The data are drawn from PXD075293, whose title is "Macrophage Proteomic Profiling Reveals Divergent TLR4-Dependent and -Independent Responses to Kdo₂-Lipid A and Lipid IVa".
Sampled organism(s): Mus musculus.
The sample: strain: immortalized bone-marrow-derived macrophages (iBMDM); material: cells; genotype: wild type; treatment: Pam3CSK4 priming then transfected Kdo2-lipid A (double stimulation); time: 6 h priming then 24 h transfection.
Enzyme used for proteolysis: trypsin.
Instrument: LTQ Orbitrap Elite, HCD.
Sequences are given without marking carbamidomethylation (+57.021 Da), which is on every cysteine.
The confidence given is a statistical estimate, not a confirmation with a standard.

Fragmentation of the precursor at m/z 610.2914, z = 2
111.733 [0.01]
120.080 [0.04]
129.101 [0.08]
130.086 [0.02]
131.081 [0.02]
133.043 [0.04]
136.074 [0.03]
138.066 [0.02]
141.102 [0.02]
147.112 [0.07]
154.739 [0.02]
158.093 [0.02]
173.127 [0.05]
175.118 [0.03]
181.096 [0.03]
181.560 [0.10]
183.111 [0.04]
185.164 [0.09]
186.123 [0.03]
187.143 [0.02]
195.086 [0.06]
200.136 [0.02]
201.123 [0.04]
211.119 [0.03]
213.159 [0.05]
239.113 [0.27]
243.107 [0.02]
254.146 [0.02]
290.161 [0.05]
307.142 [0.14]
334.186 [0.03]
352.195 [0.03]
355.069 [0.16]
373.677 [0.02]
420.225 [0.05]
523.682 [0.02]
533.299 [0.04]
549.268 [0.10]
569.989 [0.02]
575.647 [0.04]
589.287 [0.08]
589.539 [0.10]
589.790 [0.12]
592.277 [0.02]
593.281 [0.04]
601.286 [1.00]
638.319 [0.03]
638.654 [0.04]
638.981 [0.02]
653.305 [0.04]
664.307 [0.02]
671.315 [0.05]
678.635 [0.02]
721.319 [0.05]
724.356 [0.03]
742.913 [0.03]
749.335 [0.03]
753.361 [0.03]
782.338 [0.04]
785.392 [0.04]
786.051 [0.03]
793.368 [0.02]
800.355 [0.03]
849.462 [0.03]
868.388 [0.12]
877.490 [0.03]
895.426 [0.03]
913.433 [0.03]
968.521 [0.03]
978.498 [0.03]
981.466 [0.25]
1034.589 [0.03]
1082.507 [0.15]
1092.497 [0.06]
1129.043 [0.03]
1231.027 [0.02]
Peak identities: 147.112 = y1, 307.142 = y2, 420.225 = y3, 549.268 = y4, 721.319 = y6, 868.388 = y7, 981.466 = y8, 1082.507 = y9, 239.113 = b2, 352.195 = b3, 671.315 = b6, 800.355 = b7, 913.433 = b8, 129.101 = y1-H2O, 130.086 = y1-NH3, 334.186 = b3-H2O, 653.305 = b6-H2O, 782.338 = b7-H2O, 895.426 = b8-H2O, 211.119 = a2, 601.286 = precursor-H2O++, 120.080 = F immonium, 133.043 = C(cam) immonium
ID: HTLFGDELCK
Assignment confidence: 0.99
Formula: C53H82N14O17S
Calculated monoisotopic mass: 1218.5703 Da
Matched intensity: 57%
Protein match: Albumin (ALB, P02769)
Residues the ladder does not order: G5-D6